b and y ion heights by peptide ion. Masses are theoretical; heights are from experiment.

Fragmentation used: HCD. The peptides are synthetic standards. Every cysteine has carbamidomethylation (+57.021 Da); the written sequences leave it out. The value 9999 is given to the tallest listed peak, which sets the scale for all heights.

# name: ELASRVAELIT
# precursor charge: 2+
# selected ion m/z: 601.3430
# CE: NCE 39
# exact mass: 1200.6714
mz | Abundance | assignment
120.07 | 1300 | y1
233.15 | 700 | y2
243.13 | 700 | b2
314.17 | 200 | b3
557.30 | 500 | b5
656.37 | 300 | b6
727.41 | 1400 | b7
856.45 | 9999 | b8
888.51 | 200 | y8
959.55 | 700 | y9
969.54 | 4099 | b9
1082.62 | 200 | b10

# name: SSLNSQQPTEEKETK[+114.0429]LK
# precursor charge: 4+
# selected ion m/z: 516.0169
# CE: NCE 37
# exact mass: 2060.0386
mz | Abundance | assignment
147.11 | 2700 | y1
175.07 | 2600 | b2
260.20 | 1999 | y2
288.16 | 900 | b3
402.20 | 2500 | b4
430.76 | 800 | y6^2
439.57 | 900 | y10^3
489.23 | 2700 | b5
495.28 | 700 | y7^2
502.33 | 1800 | y3
559.81 | 1100 | y8^2
603.38 | 3601 | y4
610.33 | 4499 | y9^2
617.29 | 900 | b6
658.86 | 9999 | y10^2
732.43 | 4099 | y5
860.52 | 3000 | y6
943.45 | 300 | b9
989.56 | 2099 | y7
1118.61 | 1700 | y8
1219.65 | 1300 | y9
1316.71 | 600 | y10

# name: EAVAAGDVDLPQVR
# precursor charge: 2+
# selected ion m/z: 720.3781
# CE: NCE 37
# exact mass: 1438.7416
mz | Abundance | assignment
175.12 | 1600 | y1
201.09 | 6401 | b2
274.19 | 400 | y2
300.16 | 2600 | b3
371.19 | 900 | b4
402.25 | 200 | y3
442.23 | 100 | b5
499.30 | 4899 | y4
612.38 | 9999 | y5
614.28 | 100 | b7
727.41 | 2700 | y6
826.48 | 3000 | y7
941.51 | 1000 | y8
998.53 | 4599 | y9
1069.56 | 3300 | y10
1140.60 | 2900 | y11
1239.67 | 300 | y12

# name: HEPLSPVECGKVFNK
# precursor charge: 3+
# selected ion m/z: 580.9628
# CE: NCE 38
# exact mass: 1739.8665
mz | Abundance | assignment
147.11 | 1400 | y1
261.16 | 1600 | y2
267.11 | 9999 | b2
282.64 | 300 | b5^2
331.17 | 300 | b6^2
364.16 | 300 | b3
408.22 | 1500 | y3
426.72 | 400 | y7^2
445.22 | 1000 | b8^2
477.25 | 900 | b4
491.24 | 200 | y8^2
507.29 | 1200 | y4
540.78 | 200 | y9^2
564.28 | 4399 | b5
589.31 | 1000 | y10^2
632.82 | 700 | y11^2
635.39 | 300 | y5
692.41 | 1100 | y6
737.89 | 200 | y13^2
760.40 | 800 | b7
852.44 | 1400 | y7
889.44 | 300 | b8
981.48 | 1700 | y8
1080.55 | 500 | y9
1177.60 | 1100 | y10
1264.64 | 600 | y11

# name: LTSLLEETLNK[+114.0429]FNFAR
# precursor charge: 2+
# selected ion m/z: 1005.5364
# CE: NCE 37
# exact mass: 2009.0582
mz | Abundance | assignment
175.12 | 5698 | y1
215.14 | 4099 | b2
246.16 | 2900 | y2
302.17 | 3300 | b3
393.22 | 2199 | y3
415.26 | 2700 | b4
507.27 | 4099 | y4
654.34 | 5097 | y5
896.47 | 4399 | y6
1010.52 | 9999 | y7
1123.60 | 6498 | y8
1224.65 | 7997 | y9
1353.69 | 9301 | y10
1482.73 | 9101 | y11
1595.82 | 3999 | y12

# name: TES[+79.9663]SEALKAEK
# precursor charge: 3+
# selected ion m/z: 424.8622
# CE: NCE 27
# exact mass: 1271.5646
mz | Abundance | assignment
147.11 | 8798 | y1
231.10 | 9301 | b2
238.15 | 1000 | y4^2
276.16 | 2400 | y2
294.69 | 1700 | y5^2
330.21 | 3200 | y6^2
347.19 | 9799 | y3
394.73 | 1800 | y7^2
438.25 | 5400 | y8^2
475.29 | 9101 | y4
521.74 | 6401 | y9^2
586.27 | 900 | y10^2
588.37 | 5400 | y5
614.17 | 900 | b5
659.41 | 9999 | y6
685.21 | 500 | b6
788.45 | 1899 | y7
875.48 | 1100 | y8

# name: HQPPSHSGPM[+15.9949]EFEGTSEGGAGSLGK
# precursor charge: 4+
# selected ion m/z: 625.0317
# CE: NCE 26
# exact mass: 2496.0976
mz | Abundance | assignment
147.11 | 100 | y1
204.13 | 900 | y2
266.12 | 4199 | b2
266.66 | 100 | y6^2
295.17 | 200 | y7^2
317.22 | 500 | y3
323.68 | 300 | y8^2
342.66 | 200 | b6^2
358.16 | 200 | b10^3
386.18 | 200 | b7^2
401.17 | 600 | b11^3
404.25 | 500 | y4
414.69 | 200 | b8^2
431.72 | 800 | y10^2
450.20 | 200 | b12^3
461.27 | 2199 | y5
482.24 | 300 | y11^2
493.21 | 500 | b13^3
510.75 | 100 | y12^2
512.22 | 500 | b14^3
532.31 | 1000 | y6
536.74 | 900 | b10^2
545.90 | 500 | b15^3
589.33 | 2800 | y7
601.26 | 3798 | b11^2
636.93 | 200 | b18^3
646.35 | 9999 | y8
655.94 | 100 | b19^3
674.79 | 2500 | b12^2
684.32 | 300 | b6
739.31 | 3899 | b13^2
767.82 | 2900 | b14^2
771.35 | 100 | b7
775.39 | 2800 | y9
786.85 | 200 | y16^2
818.35 | 1999 | b15^2
828.37 | 100 | b8
861.86 | 700 | b16^2
862.43 | 2199 | y10
926.38 | 300 | b17^2
954.89 | 100 | b18^2
963.47 | 300 | y11
983.41 | 300 | b19^2
1020.50 | 800 | y12
1149.54 | 200 | y13

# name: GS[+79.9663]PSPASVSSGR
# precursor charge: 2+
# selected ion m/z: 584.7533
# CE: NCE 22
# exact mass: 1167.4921
mz | Abundance | assignment
175.12 | 200 | y1
225.03 | 200 | b2
232.14 | 100 | y2
319.17 | 200 | y3
380.70 | 1000 | y8^2
406.20 | 1600 | y4
409.11 | 1800 | b4
424.22 | 200 | y9^2
472.74 | 9501 | y10^2
505.27 | 1000 | y5
556.24 | 200 | y11^2
577.20 | 400 | b6
592.30 | 1400 | y6
663.34 | 400 | y7
760.39 | 9999 | y8
847.43 | 1700 | y9
944.48 | 500 | y10

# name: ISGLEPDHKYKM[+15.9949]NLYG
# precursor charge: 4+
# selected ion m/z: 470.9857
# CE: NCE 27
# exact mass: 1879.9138
mz | Abundance | assignment
201.12 | 3000 | b2
239.10 | 3701 | y2
258.14 | 3601 | b3
352.19 | 100 | y3
371.23 | 600 | b4
461.22 | 900 | y11^3
472.57 | 300 | b12^3
500.27 | 200 | b5
510.59 | 900 | b13^3
516.76 | 300 | y8^2
541.93 | 500 | y13^3
548.28 | 400 | b14^3
560.94 | 2099 | y14^3
585.29 | 1800 | y9^2
589.95 | 4599 | y15^3
642.81 | 400 | y10^2
691.33 | 9999 | y11^2
708.35 | 500 | b12^2
741.36 | 200 | y6
755.85 | 3401 | y12^2
765.37 | 4399 | b13^2
812.40 | 1500 | y13^2
840.91 | 1200 | y14^2
904.42 | 200 | y7
1032.52 | 200 | y8

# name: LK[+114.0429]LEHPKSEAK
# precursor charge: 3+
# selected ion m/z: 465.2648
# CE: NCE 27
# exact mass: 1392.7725
mz | Abundance | assignment
147.11 | 1999 | y1
218.15 | 1600 | y2
330.19 | 7299 | y6^2
356.23 | 1500 | b2
368.21 | 1200 | b5^2
398.72 | 2900 | y7^2
434.22 | 1400 | y4
463.24 | 900 | y8^2
519.78 | 9999 | y9^2
562.32 | 800 | y5
588.82 | 1200 | b9^2
598.36 | 1100 | b4
624.34 | 2500 | b10^2
640.85 | 7997 | y10^2
659.37 | 3899 | y6
735.41 | 3601 | b5

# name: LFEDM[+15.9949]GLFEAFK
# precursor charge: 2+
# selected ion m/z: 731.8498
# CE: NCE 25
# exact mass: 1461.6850
mz | Abundance | assignment
147.11 | 1875 | y1
261.16 | 9125 | b2
294.18 | 2500 | y2
365.22 | 2876 | y3
390.20 | 1750 | b3
479.74 | 375 | y8^2
494.26 | 2375 | y4
505.23 | 1250 | b4
537.25 | 500 | y9^2
601.77 | 1999 | y10^2
641.33 | 4499 | y5
652.26 | 750 | b5
675.31 | 6000 | y11^2
709.29 | 625 | b6
754.41 | 875 | y6
811.43 | 4624 | y7
822.37 | 750 | b7
958.47 | 2624 | y8
969.44 | 375 | b8
1073.50 | 5751 | y9
1098.48 | 500 | b9
1169.52 | 500 | b10
1202.54 | 9999 | y10
1316.59 | 250 | b11
1349.61 | 1000 | y11

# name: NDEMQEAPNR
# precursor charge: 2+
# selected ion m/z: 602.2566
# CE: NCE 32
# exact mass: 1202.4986
mz | Abundance | assignment
175.12 | 1400 | y1
230.08 | 7699 | b2
289.16 | 400 | y2
357.68 | 400 | y6^2
359.12 | 7900 | b3
386.21 | 8598 | y3
423.20 | 300 | y7^2
457.25 | 8398 | y4
490.16 | 700 | b4
586.29 | 7499 | y5
618.22 | 400 | b5
714.35 | 9999 | y6
747.26 | 300 | b6
845.39 | 8300 | y7
974.44 | 4399 | y8
1089.46 | 500 | y9